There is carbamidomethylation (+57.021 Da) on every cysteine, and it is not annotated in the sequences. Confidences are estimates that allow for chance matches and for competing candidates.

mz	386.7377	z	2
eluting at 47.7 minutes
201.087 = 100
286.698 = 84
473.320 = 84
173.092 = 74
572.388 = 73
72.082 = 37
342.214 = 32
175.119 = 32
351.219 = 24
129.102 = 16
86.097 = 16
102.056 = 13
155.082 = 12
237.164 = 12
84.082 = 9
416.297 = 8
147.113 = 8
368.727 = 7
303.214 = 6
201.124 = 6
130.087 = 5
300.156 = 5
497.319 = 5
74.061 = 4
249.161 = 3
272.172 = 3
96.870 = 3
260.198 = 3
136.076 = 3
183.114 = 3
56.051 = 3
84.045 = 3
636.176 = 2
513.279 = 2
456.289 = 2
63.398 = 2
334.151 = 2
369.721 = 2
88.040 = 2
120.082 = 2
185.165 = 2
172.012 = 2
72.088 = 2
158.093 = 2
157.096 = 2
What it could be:
1. AEVGLKR [near certain]
Modified residues: none | Calculated mass: 771.4603 Da | Explained intensity: 87% | Cleavages seen: 6 of 6 | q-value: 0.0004 | Measured neutral mass: 771.461 Da | Stretches of unproven order: none
Ions assigned: immonium V (72.082) | immonium E-H2O (84.045) | immonium K-NH3 (84.082) | immonium L/I (86.097) | immonium E (102.056) | internal VG-CO (129.102) | internal VG (157.096) | y1-NH3 (158.093) | a2 (173.092) | y1 (175.119) | b2 (201.087) | y4++ (237.164) | y5++ (286.698) | b3 (300.156) | y2 (303.214) | y6-H2O++ (342.214) | y6++ (351.219) | y3 (416.297) | y4-NH3 (456.289) | y4 (473.320) | y5 (572.388)

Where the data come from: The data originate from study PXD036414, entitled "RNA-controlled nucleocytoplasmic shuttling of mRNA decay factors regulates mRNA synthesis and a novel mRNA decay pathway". This sample is of Saccharomyces cerevisiae origin. Recorded for this sample: treatment: anti-FLAG pull-down (bait Xrn1-FLAG); extract: SDS-PAGE in-gel tryptic digest. The protease used was trypsin. Fragmentation by HCD; spectra measured on Q Exactive.